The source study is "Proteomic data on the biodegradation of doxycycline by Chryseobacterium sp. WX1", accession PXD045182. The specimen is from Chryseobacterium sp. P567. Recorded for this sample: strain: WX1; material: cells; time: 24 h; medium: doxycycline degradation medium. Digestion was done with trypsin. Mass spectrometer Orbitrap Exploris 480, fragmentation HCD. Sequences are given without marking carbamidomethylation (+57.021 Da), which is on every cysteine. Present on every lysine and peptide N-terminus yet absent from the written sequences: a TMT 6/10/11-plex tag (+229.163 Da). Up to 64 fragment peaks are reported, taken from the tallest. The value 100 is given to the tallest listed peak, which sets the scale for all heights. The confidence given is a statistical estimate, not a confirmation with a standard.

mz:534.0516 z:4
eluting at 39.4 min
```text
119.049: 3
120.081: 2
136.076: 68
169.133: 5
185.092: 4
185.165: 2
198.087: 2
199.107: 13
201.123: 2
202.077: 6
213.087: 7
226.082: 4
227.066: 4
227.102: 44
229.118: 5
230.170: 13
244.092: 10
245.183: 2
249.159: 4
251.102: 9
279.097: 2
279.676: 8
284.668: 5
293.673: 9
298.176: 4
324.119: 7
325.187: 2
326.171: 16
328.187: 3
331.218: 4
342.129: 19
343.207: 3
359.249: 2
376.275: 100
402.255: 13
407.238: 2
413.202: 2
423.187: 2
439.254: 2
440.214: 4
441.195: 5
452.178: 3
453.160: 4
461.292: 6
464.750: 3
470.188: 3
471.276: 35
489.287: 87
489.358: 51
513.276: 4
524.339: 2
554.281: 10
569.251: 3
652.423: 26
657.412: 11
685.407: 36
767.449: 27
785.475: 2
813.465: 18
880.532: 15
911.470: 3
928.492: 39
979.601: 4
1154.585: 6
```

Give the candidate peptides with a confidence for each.
TASPVQDPEVLDYLK
Certainty: 99%
Alternatives: -

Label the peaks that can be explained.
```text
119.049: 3 ?
120.081: 2 ?
136.076: 68 imm. Y
169.133: 5 ?
185.092: 4 SP internal
185.165: 2 ?
198.087: 2 ?
199.107: 13 PE-CO internal
201.123: 2 EV-CO internal
202.077: 6 ?
213.087: 7 DP internal
226.082: 4 ?
227.066: 4 ?
227.102: 44 PE internal
229.118: 5 EV internal
230.170: 13 tag ion
244.092: 10 QD internal
245.183: 2 y2²⁺
249.159: 4 ?
251.102: 9 DY-CO internal
279.097: 2 DY internal
279.676: 8 ?
284.668: 5 ?
293.673: 9 ?
298.176: 4 ?
324.119: 7 DPE-H2O internal
325.187: 2 PVQ internal
326.171: 16 PEV internal
328.187: 3 VLD internal
331.218: 4 b1
342.129: 19 DPE internal
343.207: 3 ?
359.249: 2 y1-NH3
376.275: 100 y1
402.255: 13 b2
407.238: 2 ?
413.202: 2 ?
423.187: 2 ?
439.254: 2 PEVL internal
440.214: 4 PVQD internal
441.195: 5 DPEV internal
452.178: 3 ?
453.160: 4 ?
461.292: 6 a3
464.750: 3 ?
470.188: 3 QDPE internal
471.276: 35 b3-H2O
489.287: 87 b3
489.358: 51 y2
513.276: 4 ?
524.339: 2 ?
554.281: 10 PEVLD internal
569.251: 3 ?
652.423: 26 y3
657.412: 11 a5
685.407: 36 b5
767.449: 27 y4
785.475: 2 a6
813.465: 18 b6
880.532: 15 y5
911.470: 3 b7-NH3
928.492: 39 b7
979.601: 4 y6
1154.585: 6 b9
```